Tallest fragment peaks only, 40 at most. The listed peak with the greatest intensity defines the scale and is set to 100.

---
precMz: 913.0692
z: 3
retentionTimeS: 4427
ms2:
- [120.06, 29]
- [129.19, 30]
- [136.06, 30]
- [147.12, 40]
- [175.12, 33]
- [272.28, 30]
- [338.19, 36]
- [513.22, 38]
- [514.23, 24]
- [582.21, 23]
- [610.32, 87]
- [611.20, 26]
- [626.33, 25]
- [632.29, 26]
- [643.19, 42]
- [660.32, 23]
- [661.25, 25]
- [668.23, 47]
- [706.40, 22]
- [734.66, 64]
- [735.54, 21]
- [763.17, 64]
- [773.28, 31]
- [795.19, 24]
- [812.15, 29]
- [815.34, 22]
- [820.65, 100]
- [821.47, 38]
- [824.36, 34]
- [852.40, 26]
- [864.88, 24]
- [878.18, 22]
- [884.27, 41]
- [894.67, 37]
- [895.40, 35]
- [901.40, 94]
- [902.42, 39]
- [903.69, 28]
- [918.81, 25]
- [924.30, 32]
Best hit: KANSPAGFQPSYGSEEGTNM[Oxidation]GSWYR
ID confidence: 90%
Mods: oxidation on M20 | Explained intensity: 30% | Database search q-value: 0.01 | Organism: Mus musculus
Fragment annotation: {"120.06": "F immonium", "136.06": "Y immonium", "175.12": "y1", "338.19": "y2", "611.20": "y4", "626.33": "b7", "668.23": "y5", "773.28": "b8", "815.34": "y6", "901.40": "b9", "902.42": "b9 M+1", "918.81": "y16^2"}

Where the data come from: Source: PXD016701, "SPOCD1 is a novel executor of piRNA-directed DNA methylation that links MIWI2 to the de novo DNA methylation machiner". The sample comes from Mus musculus. E16.5 foetal testes (50 per replicate) lysed hypotonically, benzonase-treated, anti-HA magnetic bead IP, Rapigest elution, trypsin digestion, STAGE-tip desalting; nanoLC (50 cm EasySpray) on Orbitrap Fusion Lumos, label-free DDA. Recorded for this sample: material: foetal testis; time: embryonic day 16.5; genotype: wild type; treatment: benzonase; extract: anti-HA immunoprecipitation. The proteins underwent trypsin digestion. Instrument: Orbitrap Fusion Lumos (fragmentation by HCD). Fragment masses are of low resolution, good to about 0.5 m/z.